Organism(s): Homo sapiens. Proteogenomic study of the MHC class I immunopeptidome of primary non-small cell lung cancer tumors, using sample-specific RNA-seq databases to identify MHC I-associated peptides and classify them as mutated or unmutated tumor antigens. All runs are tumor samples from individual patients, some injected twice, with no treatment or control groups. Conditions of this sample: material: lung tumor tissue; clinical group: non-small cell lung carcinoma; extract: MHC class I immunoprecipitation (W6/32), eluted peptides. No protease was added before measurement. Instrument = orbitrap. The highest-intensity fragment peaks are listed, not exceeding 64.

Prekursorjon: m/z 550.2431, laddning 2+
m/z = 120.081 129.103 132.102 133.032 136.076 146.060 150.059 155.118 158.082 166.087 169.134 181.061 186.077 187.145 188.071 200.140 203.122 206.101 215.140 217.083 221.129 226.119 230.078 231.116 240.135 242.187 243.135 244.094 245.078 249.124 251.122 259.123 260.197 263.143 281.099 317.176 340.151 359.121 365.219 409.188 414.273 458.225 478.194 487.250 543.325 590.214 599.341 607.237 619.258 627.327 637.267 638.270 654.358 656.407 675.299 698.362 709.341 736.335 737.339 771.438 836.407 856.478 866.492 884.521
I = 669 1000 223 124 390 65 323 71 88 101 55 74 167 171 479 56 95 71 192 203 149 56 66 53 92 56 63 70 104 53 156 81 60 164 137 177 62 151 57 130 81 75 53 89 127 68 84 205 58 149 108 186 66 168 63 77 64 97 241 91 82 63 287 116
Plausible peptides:
* TFDNEIVMM (99%)
Explained intensity: 20% | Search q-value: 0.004 | Source protein: Microtubule-associated serine/threonine-protein kinase 3 (MAST3, O60307) | Location: 164-172 | Residues the ladder does not order: T1-F2, I6-V7
Peaks accounted for: 120.081 [immonium F] | 150.059 [y1] | 221.129 [a2] | 231.116 [b2-H2O] | 249.124 [b2] | 281.099 [y2] | 478.194 [b4] | 590.214 [b5-NH3] | 607.237 [b5] | 736.335 [y6]